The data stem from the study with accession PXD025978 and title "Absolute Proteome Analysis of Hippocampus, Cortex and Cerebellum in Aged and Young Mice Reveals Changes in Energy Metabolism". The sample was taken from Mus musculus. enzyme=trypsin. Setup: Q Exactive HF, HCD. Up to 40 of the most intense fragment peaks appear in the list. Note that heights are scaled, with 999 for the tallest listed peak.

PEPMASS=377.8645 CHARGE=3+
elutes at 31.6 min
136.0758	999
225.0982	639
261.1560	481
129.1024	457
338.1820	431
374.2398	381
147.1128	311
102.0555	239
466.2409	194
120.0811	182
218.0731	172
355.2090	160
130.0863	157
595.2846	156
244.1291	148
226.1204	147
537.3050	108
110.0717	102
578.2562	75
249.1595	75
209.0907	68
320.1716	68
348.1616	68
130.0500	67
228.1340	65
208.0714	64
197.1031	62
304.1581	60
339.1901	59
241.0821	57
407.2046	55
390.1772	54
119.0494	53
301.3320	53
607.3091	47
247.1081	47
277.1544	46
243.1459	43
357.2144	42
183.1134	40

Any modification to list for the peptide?
Modifications to report: none.

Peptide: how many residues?
Number of residues: 9.

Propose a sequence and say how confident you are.
SHLQEYLNK - 0.99

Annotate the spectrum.
136.0758 imm. Y; 225.0982 b2; 261.1560 y2; 129.1024 y1-H2O; 338.1820 b3; 374.2398 y3; 147.1128 y1; 102.0555 imm. E; 466.2409 b4; 130.0863 y1-NH3; 595.2846 b5; 244.1291 y2-NH3; 537.3050 y4; 110.0717 imm. H; 578.2562 b5-NH3; 249.1595 int. YL-CO; 320.1716 b3-H2O; 228.1340 int. LN; 197.1031 a2; 277.1544 int. YL; 243.1459 y2-H2O; 357.2144 y3-NH3

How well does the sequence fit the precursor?
Theoretical m/z 377.8646; mass error -0.3 ppm.

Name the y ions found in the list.
y1, y2, y3 and y4.